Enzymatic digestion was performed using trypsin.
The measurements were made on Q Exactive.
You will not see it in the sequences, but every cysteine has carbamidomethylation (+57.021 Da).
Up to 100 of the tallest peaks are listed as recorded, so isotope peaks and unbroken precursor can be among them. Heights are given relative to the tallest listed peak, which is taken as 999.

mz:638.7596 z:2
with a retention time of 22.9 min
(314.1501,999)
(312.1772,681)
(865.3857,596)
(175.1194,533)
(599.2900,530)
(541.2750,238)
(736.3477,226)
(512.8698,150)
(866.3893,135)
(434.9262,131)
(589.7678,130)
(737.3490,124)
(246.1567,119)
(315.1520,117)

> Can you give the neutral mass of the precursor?
1275.505 Da, obtained as 2 × (m/z − 1.00728).

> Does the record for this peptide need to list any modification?
Yes. On the peptide: phosphorylation on S1.

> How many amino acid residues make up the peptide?
A total of 10 residues.

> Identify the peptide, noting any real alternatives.
S(ph)PFEHSAEHR (very strong)

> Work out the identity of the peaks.
314.1501 (b3-H3PO4), 312.1772 (y2), 865.3857 (y7), 175.1194 (y1), 599.2900 (y5), 736.3477 (y6), 866.3893 (y7 iso1), 589.7678 (parent-H3PO4++), 737.3490 (y6 iso1), 315.1520 (b3-H3PO4 iso1)

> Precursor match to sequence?
Referenced to the computed m/z of 638.7590, the error is +1.0 ppm.

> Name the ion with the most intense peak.
Ion: b3-H3PO4. m/z: 314.1501. Corresponds to the first 3 residues (SPF), charge 1+ after loss of phosphoric acid.